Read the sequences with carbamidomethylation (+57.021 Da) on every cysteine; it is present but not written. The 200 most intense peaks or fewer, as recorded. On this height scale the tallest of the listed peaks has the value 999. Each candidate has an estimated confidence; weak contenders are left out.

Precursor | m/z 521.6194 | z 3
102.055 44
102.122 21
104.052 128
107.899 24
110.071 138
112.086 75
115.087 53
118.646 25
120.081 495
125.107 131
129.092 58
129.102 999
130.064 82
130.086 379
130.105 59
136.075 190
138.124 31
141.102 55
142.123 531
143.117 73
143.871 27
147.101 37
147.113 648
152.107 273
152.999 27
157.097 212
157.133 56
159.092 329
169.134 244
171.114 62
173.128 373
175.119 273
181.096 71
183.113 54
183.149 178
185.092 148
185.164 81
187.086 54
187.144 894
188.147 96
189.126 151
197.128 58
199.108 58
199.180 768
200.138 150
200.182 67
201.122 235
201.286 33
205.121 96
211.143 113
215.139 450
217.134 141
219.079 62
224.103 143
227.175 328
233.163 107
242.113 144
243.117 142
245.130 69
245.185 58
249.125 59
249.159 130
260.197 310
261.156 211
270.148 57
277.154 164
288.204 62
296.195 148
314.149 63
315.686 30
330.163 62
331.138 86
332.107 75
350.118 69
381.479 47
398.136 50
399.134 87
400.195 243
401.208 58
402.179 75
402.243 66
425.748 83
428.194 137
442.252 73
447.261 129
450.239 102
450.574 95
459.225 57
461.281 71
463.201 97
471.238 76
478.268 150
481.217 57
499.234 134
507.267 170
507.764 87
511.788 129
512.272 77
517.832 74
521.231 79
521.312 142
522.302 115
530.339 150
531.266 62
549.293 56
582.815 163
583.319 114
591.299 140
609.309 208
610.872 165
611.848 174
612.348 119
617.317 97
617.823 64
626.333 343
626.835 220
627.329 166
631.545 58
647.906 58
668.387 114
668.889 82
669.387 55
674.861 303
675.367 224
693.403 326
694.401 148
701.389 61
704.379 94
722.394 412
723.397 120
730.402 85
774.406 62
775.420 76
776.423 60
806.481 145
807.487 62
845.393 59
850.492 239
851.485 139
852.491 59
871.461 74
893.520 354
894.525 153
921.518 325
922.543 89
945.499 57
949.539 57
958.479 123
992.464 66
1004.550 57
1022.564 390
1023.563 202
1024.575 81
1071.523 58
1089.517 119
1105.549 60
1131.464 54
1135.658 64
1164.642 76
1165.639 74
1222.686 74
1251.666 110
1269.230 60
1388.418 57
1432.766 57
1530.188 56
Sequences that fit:
  LTPSGWAKLMSMIK 99%
Precursor error: +0.2 ppm; Share of listed intensity explained: 37%; Cleavages seen: 10 of 13; Neutral mass: 1561.836 Da; Order not fixed by the main ion series: L1-T2, G5-W6, S11-M12
Ion assignments: imm M (104.05); y(1)-H2O (129.10); y(1)-NH3 (130.09); y(1)-H2O isotope (130.11); y(1) (147.11); imm W (159.09); a(2) (187.14); a(2) isotope (188.15); b(2)-H2O (197.13); b(2) (215.14); int. PSG-H2O (224.10); int. PSG (242.11); y(2) (260.20); int. SGW (331.14); int. MSM-H2O (332.11); int. MSM (350.12); int. SGWA (402.18); y(7)++ (425.75); int. PSGW (428.19); y(12)+++ (450.24); y(12)+++ isotope (450.57); int. LMSM (463.20); y(4) (478.27); y(10)++ (582.82); y(10)++ isotope (583.32); y(5)-H2O (591.30); y(5) (609.31); y(11)++ (626.33); y(11)++ isotope (626.84); int. PSGWAK (627.33); y(12)++ (674.86); y(12)++ isotope (675.37); y(6)-H2O (704.38); y(6) (722.39); y(6) isotope (723.40); y(7) (850.49); y(8) (921.52); y(11) (1251.67)

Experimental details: Conditions of this sample: run type: standard. Fragmentation was carried out by HCD. The sample consists of synthetic peptides.